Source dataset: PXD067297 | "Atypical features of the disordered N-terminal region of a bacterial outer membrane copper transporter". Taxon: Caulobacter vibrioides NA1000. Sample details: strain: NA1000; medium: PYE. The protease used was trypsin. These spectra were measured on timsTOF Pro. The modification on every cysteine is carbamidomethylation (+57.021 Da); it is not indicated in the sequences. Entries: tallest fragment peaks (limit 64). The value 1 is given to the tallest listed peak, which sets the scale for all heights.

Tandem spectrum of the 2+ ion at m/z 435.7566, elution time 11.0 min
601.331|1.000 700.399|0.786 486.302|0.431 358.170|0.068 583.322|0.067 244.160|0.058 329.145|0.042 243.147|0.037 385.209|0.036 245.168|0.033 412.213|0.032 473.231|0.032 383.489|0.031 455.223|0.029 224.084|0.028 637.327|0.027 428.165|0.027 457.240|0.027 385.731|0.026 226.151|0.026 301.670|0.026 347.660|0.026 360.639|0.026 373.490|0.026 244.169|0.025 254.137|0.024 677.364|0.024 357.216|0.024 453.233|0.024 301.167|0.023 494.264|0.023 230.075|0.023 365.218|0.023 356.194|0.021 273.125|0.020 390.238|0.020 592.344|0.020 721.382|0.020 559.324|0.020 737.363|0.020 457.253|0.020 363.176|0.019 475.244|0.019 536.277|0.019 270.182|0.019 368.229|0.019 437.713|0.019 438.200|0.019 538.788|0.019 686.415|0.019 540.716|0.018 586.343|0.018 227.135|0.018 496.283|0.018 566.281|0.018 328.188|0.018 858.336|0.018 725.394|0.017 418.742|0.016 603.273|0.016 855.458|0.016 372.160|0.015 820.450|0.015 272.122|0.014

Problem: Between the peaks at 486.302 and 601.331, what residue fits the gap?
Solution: Subtraction gives 115.029, which matches the residue mass of aspartate (D) (115.027).

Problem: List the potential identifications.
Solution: GLVDGGKPK
ID confidence: very likely

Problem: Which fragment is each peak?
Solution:
244.169: y2
486.302: y5
601.331: y6
301.167: y6 2+
700.399: y7
270.182: b3
385.209: b4
583.322: y6-H2O
357.216: a4
230.075: int DGG
243.147: int GGK
328.188: int LVD
329.145: int VDGG
358.170: int DGGK